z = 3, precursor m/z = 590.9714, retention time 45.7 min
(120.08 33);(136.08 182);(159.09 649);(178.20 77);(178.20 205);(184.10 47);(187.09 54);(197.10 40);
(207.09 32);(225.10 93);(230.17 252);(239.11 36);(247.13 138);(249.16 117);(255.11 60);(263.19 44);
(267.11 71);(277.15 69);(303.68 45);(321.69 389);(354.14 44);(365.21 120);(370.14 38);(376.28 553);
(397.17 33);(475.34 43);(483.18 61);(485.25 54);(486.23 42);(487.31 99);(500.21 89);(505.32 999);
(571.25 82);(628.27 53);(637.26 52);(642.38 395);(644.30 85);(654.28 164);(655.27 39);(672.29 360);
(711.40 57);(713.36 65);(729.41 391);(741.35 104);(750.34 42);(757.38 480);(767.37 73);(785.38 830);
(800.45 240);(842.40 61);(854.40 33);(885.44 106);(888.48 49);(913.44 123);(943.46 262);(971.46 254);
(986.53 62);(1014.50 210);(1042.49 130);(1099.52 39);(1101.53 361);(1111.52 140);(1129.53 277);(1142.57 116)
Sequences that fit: {"(ac)-ADRDATLWASHEK(tmt)": "99%"}
Mods: acetylation on the N-terminus and a TMT 6/10/11-plex tag on K13; Chemical formula: C74[13C]4H120N21[15N]O25; Share of listed intensity explained: 81%; Bonds covered: 9 of 12; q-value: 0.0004; Protein: Serine hydroxymethyltransferase, cytosolic (Shmt1, P50431); Taxon: Mus musculus
Marked peaks: immonium W at 159.09; internal SH-CO at 197.10; internal SH-H2O at 207.09; internal SH at 225.10; cleaved tag at 230.17; internal HE-CO at 239.11; internal HE at 267.11; y3++ at 321.69; internal SHE at 354.14; y4++ at 365.21; y1 at 376.28; b4-NH3 at 483.18; y6-NH3++ at 485.25; b8++ at 486.23; y2-H2O at 487.31; b4 at 500.21; y2 at 505.32; b5 at 571.25; y3 at 642.38; a6 at 644.30; b6-H2O at 654.28; b6-NH3 at 655.27; b6 at 672.29; y4-H2O at 711.40; y4 at 729.41; a7 at 757.38; b7-H2O at 767.37; b7 at 785.38; y5 at 800.45; a8 at 943.46; b8 at 971.46; y6 at 986.53; a9 at 1014.50; b9 at 1042.49; a10 at 1101.53; b10-H2O at 1111.52; b10 at 1129.53

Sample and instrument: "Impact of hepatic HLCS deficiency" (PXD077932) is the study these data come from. Organism: Mus musculus. The sample: run type: fraction series; material: liver; genotype: Hlcs floxed; time: 24 h fasted; tmt mix: eGFP-injected control and iCre-injected Hlcs liver knockout; fraction: 23. enzyme=trypsin. MS instrument: Orbitrap Fusion Lumos | fragmentation: HCD.